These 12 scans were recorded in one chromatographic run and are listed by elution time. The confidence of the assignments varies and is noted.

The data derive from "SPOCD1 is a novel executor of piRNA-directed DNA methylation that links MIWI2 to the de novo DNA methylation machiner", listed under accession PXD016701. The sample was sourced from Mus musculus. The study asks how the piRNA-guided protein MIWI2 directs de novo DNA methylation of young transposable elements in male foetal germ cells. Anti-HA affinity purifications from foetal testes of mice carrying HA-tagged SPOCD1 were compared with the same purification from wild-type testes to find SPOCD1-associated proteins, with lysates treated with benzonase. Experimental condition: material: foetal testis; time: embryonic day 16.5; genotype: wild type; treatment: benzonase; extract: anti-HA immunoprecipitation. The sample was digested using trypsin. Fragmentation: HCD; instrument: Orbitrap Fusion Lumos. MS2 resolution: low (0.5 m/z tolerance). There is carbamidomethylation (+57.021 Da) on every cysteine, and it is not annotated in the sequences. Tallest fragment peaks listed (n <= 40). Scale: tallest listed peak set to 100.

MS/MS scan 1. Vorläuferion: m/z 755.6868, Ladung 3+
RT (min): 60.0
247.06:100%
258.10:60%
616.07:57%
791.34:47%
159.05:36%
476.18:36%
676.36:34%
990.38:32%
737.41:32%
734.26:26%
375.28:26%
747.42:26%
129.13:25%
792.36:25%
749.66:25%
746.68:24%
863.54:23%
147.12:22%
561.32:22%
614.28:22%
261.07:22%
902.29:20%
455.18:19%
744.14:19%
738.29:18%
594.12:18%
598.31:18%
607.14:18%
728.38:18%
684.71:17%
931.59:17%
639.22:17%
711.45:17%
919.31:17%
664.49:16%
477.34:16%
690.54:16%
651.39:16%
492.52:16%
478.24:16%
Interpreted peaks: 129.13 -> y1-18, 147.12 -> y1, 159.05 -> imm(W), 258.10 -> a2, 261.07 -> y2, 476.18 -> y4, 664.49 -> b11-18^2, 676.36 -> y6, 728.38 -> b12-18^2, 737.41 -> b12^2, 749.66 -> precursor-18^3, 791.34 -> y7, 792.36 -> y7 M+1, 902.29 -> y8-17, 919.31 -> y8, 990.38 -> y17^2
Candidate peptides:
1. WVNERVDEETSQDSLSQNK isolated at M+1 (90%)
Protein: Trimethylguanosine synthase (Tgs1, Q923W1)
Protein's organism: Mus musculus
Measured neutral mass: 2264.039 Da (M+1 peak)
Order taken from the database: W1-V2, N3-S11, S14-L15, S16-Q17

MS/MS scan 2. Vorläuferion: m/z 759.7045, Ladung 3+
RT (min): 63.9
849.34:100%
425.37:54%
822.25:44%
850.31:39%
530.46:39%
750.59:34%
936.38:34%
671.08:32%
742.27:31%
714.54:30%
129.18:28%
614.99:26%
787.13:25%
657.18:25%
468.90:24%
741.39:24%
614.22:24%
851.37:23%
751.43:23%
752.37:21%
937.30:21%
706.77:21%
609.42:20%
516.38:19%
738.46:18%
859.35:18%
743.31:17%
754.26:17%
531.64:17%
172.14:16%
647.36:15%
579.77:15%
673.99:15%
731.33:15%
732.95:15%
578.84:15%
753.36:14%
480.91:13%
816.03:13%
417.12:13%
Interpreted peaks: 425.37 -> y7^2, 468.90 -> y8^2, 480.91 -> b8^2, 530.46 -> b9^2, 578.84 -> b10^2, 609.42 -> y11^2, 614.22 -> b11^2, 671.08 -> b12^2, 714.54 -> b13^2 or y13-18^2, 849.34 -> y7, 850.31 -> y7 M+1, 859.35 -> y15^2, 936.38 -> y8, 937.30 -> y8 M+1
Candidate peptides:
1. KLACSRDEVPALSPGSCCLR isolated at M+1 (90%)
Protein: Kielin/chordin-like protein (Kcp, Q3U492)
Protein's organism: Mus musculus
Measured neutral mass: 2276.092 Da (M+1 peak)
Order taken from the database: K1-S5, R6-E8, P14-R20

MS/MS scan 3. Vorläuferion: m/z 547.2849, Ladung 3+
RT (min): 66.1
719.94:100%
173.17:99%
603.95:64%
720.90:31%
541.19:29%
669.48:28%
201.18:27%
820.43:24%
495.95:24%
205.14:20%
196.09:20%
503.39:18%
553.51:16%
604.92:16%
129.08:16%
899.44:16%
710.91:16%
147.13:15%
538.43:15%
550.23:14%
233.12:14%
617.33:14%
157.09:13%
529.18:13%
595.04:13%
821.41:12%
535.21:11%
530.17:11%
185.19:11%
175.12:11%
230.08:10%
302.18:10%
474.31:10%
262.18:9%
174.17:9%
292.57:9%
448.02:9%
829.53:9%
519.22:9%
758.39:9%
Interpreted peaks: 157.09 -> y1-18, 173.17 -> a2, 175.12 -> y1, 201.18 -> b2, 302.18 -> b3, 495.95 -> y9^2, 503.39 -> y4, 541.19 -> precursor-18^3, 553.51 -> y10^2, 603.95 -> y11^2, 669.48 -> y12^2, 719.94 -> y13^2, 820.43 -> y7, 821.41 -> y7 M+1
Candidate peptides:
1. SITMTDGLTTDKVTR isolated at M+1 (99%)
Protein: SH2 domain-containing protein 3C (Sh2d3c, Q9QZS8)
Protein's organism: Mus musculus
Measured neutral mass: 1638.833 Da (M+1 peak)
Order taken from the database: S1-I2, G7-L8, T9-D11, K12-T14

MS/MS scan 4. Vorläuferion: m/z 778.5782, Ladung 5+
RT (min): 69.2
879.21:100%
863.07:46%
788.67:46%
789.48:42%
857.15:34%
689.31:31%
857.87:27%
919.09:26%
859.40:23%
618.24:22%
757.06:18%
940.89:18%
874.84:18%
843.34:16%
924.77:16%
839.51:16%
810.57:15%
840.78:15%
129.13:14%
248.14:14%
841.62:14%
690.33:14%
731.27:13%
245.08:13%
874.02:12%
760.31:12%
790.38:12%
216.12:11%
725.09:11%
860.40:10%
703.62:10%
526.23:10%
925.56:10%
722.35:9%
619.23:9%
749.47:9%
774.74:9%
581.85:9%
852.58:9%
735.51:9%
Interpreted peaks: 129.13 -> b2, 216.12 -> b3, 581.85 -> y11^2, 618.24 -> y5, 619.23 -> y5 M+1, 689.31 -> y6, 690.33 -> y6 M+1, 760.31 -> b8-18, 774.74 -> precursor-18^5, 839.51 -> y16^2, 852.58 -> b25^3, 859.40 -> y8, 860.40 -> y8 M+1, 874.84 -> y17^2
Candidate peptides:
1. GASCSGEEEGARLPEGKPVQVATPM[Oxidation]VASSEAVAAEKDR isolated at M+2 (90%)
Protein: Rab11 family-interacting protein 5 (Rab11fip5, Q8R361)
Protein's organism: Mus musculus
Measured neutral mass: 3887.855 Da (M+2 peak)
Order taken from the database: G1-A2, C4-V21, T23-M25, V26-A27, S28-E30, A31-V32, A34-R38

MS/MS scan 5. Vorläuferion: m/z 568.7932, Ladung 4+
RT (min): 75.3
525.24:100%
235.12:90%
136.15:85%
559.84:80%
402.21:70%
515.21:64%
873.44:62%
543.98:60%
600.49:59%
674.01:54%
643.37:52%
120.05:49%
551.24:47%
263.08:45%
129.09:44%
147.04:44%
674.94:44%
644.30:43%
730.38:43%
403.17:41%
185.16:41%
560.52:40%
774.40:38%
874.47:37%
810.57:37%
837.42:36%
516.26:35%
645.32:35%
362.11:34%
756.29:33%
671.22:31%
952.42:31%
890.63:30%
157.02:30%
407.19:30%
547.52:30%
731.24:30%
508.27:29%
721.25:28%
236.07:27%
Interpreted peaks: 120.05 -> imm(F), 129.09 -> y1-18, 136.15 -> imm(Y), 147.04 -> y1, 235.12 -> a2, 263.08 -> b2, 508.27 -> y9^2, 543.98 -> y10^2, 600.49 -> y11^2, 674.01 -> y12^2, 721.25 -> b13^2, 730.38 -> y13^2, 810.57 -> y14^2, 890.63 -> y15^2
Candidate peptides:
1. YVTGACCLFLAGKVEETPKK isolated at M+1 (99%)
Protein: Cyclin-K (Ccnk, O88874)
Protein's organism: Mus musculus
Measured neutral mass: 2271.144 Da (M+1 peak)
Order taken from the database: Y1-V2, T3-A5, G12-K13, V14-K19

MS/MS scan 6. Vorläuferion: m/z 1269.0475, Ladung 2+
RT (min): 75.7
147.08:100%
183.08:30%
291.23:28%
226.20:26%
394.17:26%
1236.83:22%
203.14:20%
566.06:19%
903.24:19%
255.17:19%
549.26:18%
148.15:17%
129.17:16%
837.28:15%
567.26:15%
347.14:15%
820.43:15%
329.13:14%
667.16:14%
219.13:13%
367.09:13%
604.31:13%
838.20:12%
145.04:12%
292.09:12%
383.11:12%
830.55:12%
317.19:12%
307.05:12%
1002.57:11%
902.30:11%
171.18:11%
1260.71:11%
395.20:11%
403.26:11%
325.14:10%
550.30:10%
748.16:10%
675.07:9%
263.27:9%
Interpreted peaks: 129.17 -> y1-18, 147.08 -> y1, 171.18 -> b2-18, 307.05 -> y2, 394.17 -> y3, 549.26 -> y5-17, 566.06 -> y5, 667.16 -> y6, 1002.57 -> b9-18
Candidate peptides:
1. TSESEPKNFTDDLGLSM[Oxidation]TGDSCK isolated at M+2 (85%)
2. something else (15%)
Measured neutral mass: 2536.080 Da (M+2 peak)
Order taken from the database: T1-M17, G19-D20

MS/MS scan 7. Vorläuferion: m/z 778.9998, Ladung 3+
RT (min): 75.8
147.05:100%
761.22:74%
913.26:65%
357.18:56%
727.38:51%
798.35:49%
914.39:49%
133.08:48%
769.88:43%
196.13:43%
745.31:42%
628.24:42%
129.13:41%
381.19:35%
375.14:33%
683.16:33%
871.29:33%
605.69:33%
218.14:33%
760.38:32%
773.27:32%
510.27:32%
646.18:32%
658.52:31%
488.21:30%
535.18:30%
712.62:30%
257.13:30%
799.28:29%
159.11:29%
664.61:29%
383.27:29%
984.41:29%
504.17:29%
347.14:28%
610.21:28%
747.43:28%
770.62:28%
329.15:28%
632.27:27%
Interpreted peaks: 129.13 -> y1-18, 147.05 -> y1, 218.14 -> y2, 347.14 -> a4, 375.14 -> b4, 381.19 -> y3, 488.21 -> b5, 510.27 -> y4, 628.24 -> b7-18, 646.18 -> b7, 727.38 -> b8-18, 745.31 -> b8, 798.35 -> y6, 799.28 -> y6 M+1, 913.26 -> y7, 914.39 -> y7 M+1, 984.41 -> y8
Candidate peptides:
1. SGTELSAVGSVCSDADCQEYAK isolated at M+1 (99%)
Protein: E3 ubiquitin-protein ligase MYCBP2 (Mycbp2, Q7TPH6)
Protein's organism: Mus musculus
Measured neutral mass: 2333.978 Da (M+1 peak)
Order taken from the database: S1-E4, S6-A7, G9-D14, C17-Q18

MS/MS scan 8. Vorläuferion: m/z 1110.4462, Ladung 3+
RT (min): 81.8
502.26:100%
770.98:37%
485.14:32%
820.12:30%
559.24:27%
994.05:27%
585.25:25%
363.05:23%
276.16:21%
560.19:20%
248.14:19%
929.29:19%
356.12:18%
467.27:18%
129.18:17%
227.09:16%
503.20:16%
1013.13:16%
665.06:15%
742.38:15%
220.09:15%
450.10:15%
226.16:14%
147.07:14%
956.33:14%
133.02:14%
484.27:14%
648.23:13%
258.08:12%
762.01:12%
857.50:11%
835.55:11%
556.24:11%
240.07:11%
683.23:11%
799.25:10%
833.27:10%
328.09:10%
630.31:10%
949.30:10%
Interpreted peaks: 133.02 -> a1, 147.07 -> y1, 220.09 -> a2, 248.14 -> b2, 258.08 -> y2-18, 276.16 -> y2, 363.05 -> b3, 450.10 -> b4, 484.27 -> y4-18, 485.14 -> y8-98^2 or y4-17, 502.26 -> y4, 503.20 -> y4 M+1, 585.25 -> y5-98, 648.23 -> b6-17, 665.06 -> b6, 683.23 -> y5, 770.98 -> y13-98^2, 833.27 -> b7-18, 835.55 -> y14-98^2, 949.30 -> y15^2, 1013.13 -> y17-98^2 or y16^2
Candidate peptides:
1. CSDSQSWEGVAPEEEPCAENRLDT[Phospho]PEEK (90%)
Measured neutral mass: 3328.317 Da
Order taken from the database: C1-S2, Q5-S6, W7-E13, E14-D23, P25-E26

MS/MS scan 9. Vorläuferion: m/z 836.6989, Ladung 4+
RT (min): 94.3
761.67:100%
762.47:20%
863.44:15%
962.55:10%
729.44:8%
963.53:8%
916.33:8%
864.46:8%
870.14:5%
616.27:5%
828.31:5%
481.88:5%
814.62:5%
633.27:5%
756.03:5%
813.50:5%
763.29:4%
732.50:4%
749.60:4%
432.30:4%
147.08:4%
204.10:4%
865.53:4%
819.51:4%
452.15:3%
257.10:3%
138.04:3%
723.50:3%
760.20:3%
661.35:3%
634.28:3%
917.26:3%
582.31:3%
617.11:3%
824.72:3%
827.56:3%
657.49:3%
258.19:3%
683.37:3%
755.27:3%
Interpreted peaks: 138.04 -> y2^2, 147.08 -> y1, 257.10 -> y2-18, 432.30 -> b8^2, 481.88 -> b9^2, 657.49 -> y6, 661.35 -> b6, 729.44 -> y20^3, 732.50 -> b7, 761.67 -> y21^3, 863.44 -> b8, 864.46 -> b8 M+1, 916.33 -> y17^2 or y9, 962.55 -> b9
Candidate peptides:
1. VPIHTLAMVVPPQEPDRTSQETSTALLGVQK isolated at M+1 (90%)
Measured neutral mass: 3342.766 Da (M+1 peak)
Order taken from the database: V1-L6, P12-A25, L26-V29

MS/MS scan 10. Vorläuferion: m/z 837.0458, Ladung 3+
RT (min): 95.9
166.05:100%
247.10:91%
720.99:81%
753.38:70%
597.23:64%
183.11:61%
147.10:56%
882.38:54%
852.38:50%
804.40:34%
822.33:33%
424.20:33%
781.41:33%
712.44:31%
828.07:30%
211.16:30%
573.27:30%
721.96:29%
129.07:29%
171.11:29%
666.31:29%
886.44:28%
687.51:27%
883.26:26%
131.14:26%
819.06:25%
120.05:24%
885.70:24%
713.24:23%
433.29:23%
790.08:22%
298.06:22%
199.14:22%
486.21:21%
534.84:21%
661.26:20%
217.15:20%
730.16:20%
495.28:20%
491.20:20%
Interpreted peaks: 120.05 -> imm(F), 129.07 -> y1-18, 147.10 -> y1, 247.10 -> b2, 424.20 -> y3, 491.20 -> b4, 534.84 -> b10^2, 661.26 -> b6-18, 666.31 -> y5, 720.99 -> y12^2, 753.38 -> y6, 882.38 -> y7, 883.26 -> y7 M+1
Candidate peptides:
1. VM[Oxidation]PFSTACGTPLSNFESNQNYK isolated at M+1 (90%)
Protein: Isoleucine--tRNA ligase, cytoplasmic (Iars1, Q8BU30)
Protein's organism: Mus musculus
Measured neutral mass: 2508.116 Da (M+1 peak)
Order taken from the database: V1-M2, P3-F4, S5-T10, P11-F15, N18-Q19, N20-Y21

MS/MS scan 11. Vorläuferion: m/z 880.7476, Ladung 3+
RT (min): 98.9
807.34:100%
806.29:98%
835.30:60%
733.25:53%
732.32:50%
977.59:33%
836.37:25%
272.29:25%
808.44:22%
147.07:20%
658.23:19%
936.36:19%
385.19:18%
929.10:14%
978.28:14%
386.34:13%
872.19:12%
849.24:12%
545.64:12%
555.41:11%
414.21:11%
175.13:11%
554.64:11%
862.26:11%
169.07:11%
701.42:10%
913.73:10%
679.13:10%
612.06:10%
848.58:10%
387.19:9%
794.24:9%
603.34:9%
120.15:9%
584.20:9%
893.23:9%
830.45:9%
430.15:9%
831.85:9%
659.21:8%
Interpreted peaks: 120.15 -> imm(F), 169.07 -> b2-17, 175.13 -> y1, 414.21 -> b5-17, 603.34 -> b12^2, 835.30 -> y7, 836.37 -> y7 M+1, 936.36 -> y8
Candidate peptides:
1. QGSASEVSTNFPAVQSLTPSSMEER isolated at M+1 (60%)
2. something else (40%)
Measured neutral mass: 2639.221 Da (M+1 peak)

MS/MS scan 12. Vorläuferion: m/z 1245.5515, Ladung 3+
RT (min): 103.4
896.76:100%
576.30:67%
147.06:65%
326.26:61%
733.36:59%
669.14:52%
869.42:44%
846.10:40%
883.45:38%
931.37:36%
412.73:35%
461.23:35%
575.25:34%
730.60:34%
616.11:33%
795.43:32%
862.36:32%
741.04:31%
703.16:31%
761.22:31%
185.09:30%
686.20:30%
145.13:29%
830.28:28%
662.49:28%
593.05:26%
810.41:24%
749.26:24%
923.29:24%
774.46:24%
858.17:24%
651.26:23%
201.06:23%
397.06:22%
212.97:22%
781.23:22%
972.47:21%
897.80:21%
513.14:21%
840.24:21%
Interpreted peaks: 575.25 -> y5, 662.49 -> y6, 686.20 -> b7, 733.36 -> y7, 858.17 -> b17^2, 862.36 -> y8
Candidate peptides:
1. QSVDGKAPLATGEDDDDEVPDLVENFDEASKNEAN isolated at M+1 (40%)
2. QSVDGKAPLATGEDDDDEVPDLVEN[Deamidated]FDEASKNEAN (10%)
3. Q[Deamidated]SVDGKAPLATGEDDDDEVPDLVENFDEASKNEAN (5%)
4. something else (45%)
Measured neutral mass: 3733.633 Da (M+1 peak)